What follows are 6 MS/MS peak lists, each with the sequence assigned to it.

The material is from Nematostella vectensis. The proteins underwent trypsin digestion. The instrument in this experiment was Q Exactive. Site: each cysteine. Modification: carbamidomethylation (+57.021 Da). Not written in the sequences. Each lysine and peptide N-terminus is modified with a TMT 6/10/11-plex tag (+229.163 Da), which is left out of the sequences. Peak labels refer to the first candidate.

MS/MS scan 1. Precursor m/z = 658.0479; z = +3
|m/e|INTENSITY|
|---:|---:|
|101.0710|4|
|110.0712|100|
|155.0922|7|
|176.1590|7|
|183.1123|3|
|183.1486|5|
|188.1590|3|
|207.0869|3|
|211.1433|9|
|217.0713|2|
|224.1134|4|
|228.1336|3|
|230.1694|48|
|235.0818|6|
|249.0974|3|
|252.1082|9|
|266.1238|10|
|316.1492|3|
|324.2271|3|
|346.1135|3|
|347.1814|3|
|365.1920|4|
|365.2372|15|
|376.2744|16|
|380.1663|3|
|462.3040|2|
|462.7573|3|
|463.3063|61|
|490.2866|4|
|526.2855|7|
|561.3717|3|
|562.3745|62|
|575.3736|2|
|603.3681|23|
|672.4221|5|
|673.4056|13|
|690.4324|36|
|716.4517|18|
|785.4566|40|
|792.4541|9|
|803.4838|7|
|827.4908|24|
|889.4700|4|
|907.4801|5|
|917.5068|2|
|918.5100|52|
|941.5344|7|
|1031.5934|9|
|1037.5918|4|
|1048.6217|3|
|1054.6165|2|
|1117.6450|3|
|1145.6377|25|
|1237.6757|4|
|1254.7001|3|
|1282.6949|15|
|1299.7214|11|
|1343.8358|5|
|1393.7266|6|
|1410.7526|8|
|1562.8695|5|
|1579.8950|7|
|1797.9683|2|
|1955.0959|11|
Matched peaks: y1 (376.2744), y2 (463.3063), y3 (562.3745), y4 (690.4324), y5 (827.4908), y6 (941.5344), y7 (1054.6165), y12 (1579.8950), b2 (490.2866), b3 (603.3681), b4 (716.4517), b5 (803.4838), b6 (918.5100), b7 (1031.5934), b8 (1145.6377), b9 (1282.6949), b10 (1410.7526), y4-H2O (672.4221), y4-NH3 (673.4056), y6-NH3²⁺ (462.7573), y7-NH3 (1037.5918), y12-NH3 (1562.8695), b10-NH3 (1393.7266), a1 (365.2372), a3 (575.3736), a8 (1117.6450), a9 (1254.7001), internal PL-CO (183.1486), internal PL (211.1433), internal NH-CO (224.1134), internal IN (228.1336), internal NH (252.1082), internal HQ (266.1238), internal LSD (316.1492), internal PLL (324.2271), internal INH (365.1920), internal NHQ (380.1663), internal PLLSD (526.2855), immonium Q (101.0710), immonium H (110.0712), intact tag (230.1694)
Top candidate: YPLLSDINHQVSK [99%]
Monoisotopic mass: 1971.1195 Da
Mass error: +1.2 ppm
Residues whose order the peaks leave open: none

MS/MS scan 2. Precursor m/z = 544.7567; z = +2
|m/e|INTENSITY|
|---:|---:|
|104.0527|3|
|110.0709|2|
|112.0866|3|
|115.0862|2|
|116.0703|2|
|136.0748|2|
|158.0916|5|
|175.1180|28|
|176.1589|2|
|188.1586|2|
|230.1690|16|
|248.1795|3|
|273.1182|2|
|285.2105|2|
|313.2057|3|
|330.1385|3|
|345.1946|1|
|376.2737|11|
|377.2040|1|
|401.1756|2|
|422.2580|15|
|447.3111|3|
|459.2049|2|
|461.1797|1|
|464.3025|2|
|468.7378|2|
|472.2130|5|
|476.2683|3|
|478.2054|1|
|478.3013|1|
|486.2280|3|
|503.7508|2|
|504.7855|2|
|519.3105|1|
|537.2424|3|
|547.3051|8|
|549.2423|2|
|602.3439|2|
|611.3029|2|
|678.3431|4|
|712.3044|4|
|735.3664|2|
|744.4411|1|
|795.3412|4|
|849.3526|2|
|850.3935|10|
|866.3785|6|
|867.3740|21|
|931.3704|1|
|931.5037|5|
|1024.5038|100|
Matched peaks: y1 (175.1180), y4 (478.2054), y5 (549.2423), y6 (712.3044), b1 (377.2040), b3 (611.3029), y1-NH3 (158.0916), y2-NH3 (273.1182), y3-NH3 (330.1385), y4-NH3 (461.1797), b2-CH4SO (476.2683), b3-CH4SO (547.3051), b4-CH4SO (678.3431), b5-CH4SO (735.3664), b6-CH4SO (850.3935), immonium M (104.0527), immonium R-NH3 (112.0866), immonium Y (136.0748), intact tag (230.1690)
Top candidate: M[Oxidation]YAMGDR [99%]
Monoisotopic mass: 1087.4993 Da
Mass error: -0.5 ppm
Source protein: Thyroglobulin type-1 domain-containing protein (NEMVEDRAFT_v1g107376, A7S7B7)
Residues whose order the peaks leave open: M4-D6

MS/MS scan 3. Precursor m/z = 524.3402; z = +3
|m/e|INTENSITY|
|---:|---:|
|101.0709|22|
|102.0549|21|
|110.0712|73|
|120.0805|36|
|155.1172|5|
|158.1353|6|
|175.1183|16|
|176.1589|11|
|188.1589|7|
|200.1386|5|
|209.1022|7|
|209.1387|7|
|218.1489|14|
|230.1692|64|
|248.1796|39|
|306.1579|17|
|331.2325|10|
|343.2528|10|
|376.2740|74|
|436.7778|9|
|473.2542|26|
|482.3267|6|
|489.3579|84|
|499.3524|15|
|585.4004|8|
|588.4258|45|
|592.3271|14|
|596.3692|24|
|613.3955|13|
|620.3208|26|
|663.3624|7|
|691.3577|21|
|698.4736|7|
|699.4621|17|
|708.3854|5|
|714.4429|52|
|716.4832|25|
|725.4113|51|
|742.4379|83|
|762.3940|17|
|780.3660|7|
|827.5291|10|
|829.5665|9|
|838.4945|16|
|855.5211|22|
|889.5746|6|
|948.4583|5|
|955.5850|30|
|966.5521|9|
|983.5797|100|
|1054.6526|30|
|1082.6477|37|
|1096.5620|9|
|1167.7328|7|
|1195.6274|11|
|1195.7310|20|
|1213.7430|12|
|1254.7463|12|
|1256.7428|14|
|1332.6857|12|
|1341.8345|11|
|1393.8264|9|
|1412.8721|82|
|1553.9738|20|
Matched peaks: y1 (376.2740), y2 (489.3579), y3 (588.4258), y4 (716.4832), y5 (829.5665), b1 (343.2528), b2 (499.3524), b3 (613.3955), b4 (742.4379), b5 (855.5211), b6 (983.5797), b7 (1082.6477), b8 (1195.7310), y4-H2O (698.4736), y4-NH3 (699.4621), b2-NH3 (482.3267), b3-NH3 (596.3692), b4-NH3 (725.4113), b5-NH3 (838.4945), b6-NH3 (966.5521), a3 (585.4004), a4 (714.4429), a5 (827.5291), a6 (955.5850), a7 (1054.6526), a8 (1167.7328), immonium Q (101.0709), immonium E (102.0549), intact tag (230.1692)
Top candidate: LRNEIQVLK [99%]
Monoisotopic mass: 1569.9972 Da
Mass error: +1.0 ppm
Source protein: Uncharacterized protein (NEMVEDRAFT_v1g246748, A7SQE6)
Residues whose order the peaks leave open: none

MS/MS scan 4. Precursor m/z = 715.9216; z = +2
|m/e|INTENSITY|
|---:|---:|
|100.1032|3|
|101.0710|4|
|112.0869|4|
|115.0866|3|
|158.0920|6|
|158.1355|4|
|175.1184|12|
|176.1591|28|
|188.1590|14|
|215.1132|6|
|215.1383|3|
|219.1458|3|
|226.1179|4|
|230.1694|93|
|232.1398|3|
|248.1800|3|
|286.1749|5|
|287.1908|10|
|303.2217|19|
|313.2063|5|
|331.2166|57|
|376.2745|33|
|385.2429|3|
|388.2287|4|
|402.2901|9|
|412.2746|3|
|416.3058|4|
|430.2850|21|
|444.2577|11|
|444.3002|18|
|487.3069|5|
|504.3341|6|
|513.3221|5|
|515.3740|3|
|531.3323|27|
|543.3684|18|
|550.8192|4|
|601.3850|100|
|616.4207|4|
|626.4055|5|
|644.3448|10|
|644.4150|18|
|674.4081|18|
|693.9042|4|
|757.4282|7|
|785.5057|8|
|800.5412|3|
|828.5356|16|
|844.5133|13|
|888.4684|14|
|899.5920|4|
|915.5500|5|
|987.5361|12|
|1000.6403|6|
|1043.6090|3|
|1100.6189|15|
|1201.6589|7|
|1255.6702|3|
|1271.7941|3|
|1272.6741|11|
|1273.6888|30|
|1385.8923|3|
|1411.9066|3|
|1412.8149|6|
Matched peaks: y1 (175.1184), y2 (232.1398), y4 (388.2287), y7 (644.3448), y8 (757.4282), y9 (888.4684), y10 (987.5361), y11²⁺ (550.8192), b1 (331.2166), b2 (444.3002), b3 (543.3684), b4 (674.4081), b6 (844.5133), b7 (915.5500), b8 (1043.6090), y1-NH3 (158.0920), y2-NH3 (215.1132), a1 (303.2217), a2 (416.3058), a3 (515.3740), immonium Q (101.0710), immonium R-NH3 (112.0869), intact tag (230.1694)
Top candidate: TLVMIGAQGVGR [99%]
Monoisotopic mass: 1429.8278 Da
Mass error: +0.6 ppm
Source protein: Membrane palmitoylated protein 2 (NEMVEDRAFT_v1g116416, A7SFE0)
Residues whose order the peaks leave open: G9-V10

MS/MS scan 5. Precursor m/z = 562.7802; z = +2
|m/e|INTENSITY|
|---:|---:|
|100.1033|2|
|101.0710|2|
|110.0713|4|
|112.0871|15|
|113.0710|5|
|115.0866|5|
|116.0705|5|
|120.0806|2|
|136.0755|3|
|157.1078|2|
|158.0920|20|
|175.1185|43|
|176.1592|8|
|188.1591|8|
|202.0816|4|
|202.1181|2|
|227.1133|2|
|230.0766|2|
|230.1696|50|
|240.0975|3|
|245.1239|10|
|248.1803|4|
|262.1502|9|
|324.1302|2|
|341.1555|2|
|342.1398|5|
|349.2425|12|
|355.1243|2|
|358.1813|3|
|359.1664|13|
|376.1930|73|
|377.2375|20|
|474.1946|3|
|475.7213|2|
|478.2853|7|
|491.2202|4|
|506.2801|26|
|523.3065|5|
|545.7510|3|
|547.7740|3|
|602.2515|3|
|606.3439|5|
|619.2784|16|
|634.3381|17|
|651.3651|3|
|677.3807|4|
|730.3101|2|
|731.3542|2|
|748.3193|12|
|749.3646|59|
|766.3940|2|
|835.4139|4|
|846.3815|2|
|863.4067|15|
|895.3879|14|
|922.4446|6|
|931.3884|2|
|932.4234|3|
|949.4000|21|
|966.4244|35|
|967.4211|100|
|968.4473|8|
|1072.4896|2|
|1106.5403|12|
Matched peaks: y1 (175.1185), y2 (262.1502), y3 (376.1930), y4 (491.2202), y5 (619.2784), y6 (748.3193), b1 (377.2375), b2 (506.2801), b3 (634.3381), b4 (749.3646), b5 (863.4067), y1-H2O (157.1078), y1-NH3 (158.0920), y2-NH3 (245.1239), y3-H2O (358.1813), y3-NH3 (359.1664), y4-NH3 (474.1946), y5-NH3 (602.2515), y6-H2O (730.3101), b4-H2O (731.3542), b5-NH3 (846.3815), b6-H2O (932.4234), a1 (349.2425), a2 (478.2853), a3 (606.3439), a5 (835.4139), internal NS (202.0816), internal DN (230.0766), immonium Q (101.0710), immonium R-NH3 (112.0871), immonium F (120.0806), intact tag (230.1696)
Top candidate: FEQDNSR [99%]
Monoisotopic mass: 1123.5461 Da
Mass error: -0.2 ppm
Source protein: Complement component 1 Q subcomponent-binding protein, mitochondrial (NEMVEDRAFT_v1g236681, A7RVJ1)
Residues whose order the peaks leave open: none

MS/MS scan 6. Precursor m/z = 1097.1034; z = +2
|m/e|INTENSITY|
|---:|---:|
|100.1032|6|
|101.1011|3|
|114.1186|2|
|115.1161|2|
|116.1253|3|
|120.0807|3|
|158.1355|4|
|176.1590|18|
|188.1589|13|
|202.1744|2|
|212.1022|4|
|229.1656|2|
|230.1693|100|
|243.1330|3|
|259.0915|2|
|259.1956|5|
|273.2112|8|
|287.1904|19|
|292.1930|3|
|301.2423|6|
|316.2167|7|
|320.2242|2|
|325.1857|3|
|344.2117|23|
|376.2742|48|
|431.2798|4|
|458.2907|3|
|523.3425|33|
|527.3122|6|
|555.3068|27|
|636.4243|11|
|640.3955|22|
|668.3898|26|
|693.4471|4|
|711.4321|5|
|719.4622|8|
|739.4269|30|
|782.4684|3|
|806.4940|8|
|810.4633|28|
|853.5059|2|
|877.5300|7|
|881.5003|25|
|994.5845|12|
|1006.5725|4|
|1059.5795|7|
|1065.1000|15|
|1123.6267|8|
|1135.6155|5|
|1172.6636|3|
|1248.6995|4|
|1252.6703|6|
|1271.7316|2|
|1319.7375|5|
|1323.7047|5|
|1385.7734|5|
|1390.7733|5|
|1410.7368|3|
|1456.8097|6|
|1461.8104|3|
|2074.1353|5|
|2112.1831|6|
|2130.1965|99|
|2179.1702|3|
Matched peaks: y1 (376.2742), y2 (523.3425), y3 (636.4243), b1 (287.1904), b2 (344.2117), b4 (555.3068), b5 (668.3898), b6 (739.4269), b7 (810.4633), b8 (881.5003), b9 (994.5845), b10 (1123.6267), b11 (1252.6703), b12 (1323.7047), b13 (1410.7368), y4-CH4SO (719.4622), y5-CH4SO (806.4940), y6-CH4SO (877.5300), y7-CH4SO (1006.5725), y8-CH4SO (1135.6155), y9-CH4SO (1248.6995), y10-CH4SO (1319.7375), y11-CH4SO (1390.7733), y12-CH4SO (1461.8104), a1 (259.1956), a2 (316.2167), a4 (527.3122), a5 (640.3955), a6 (711.4321), a7 (782.4684), a8 (853.5059), precursor-CH4SO²⁺ (1065.1000), internal PN (212.1022), internal LE (243.1330), internal EE (259.0915), internal PNL (325.1857), immonium F (120.0807), intact tag (230.1693)
Top candidate: GGPNLAAALEEASM[Oxidation]IFK [99%]
Monoisotopic mass: 2192.1917 Da
Mass error: +0.3 ppm
Source protein: VWFA domain-containing protein (NEMVEDRAFT_v1g207953, A7S7E3)
Residues whose order the peaks leave open: P3-N4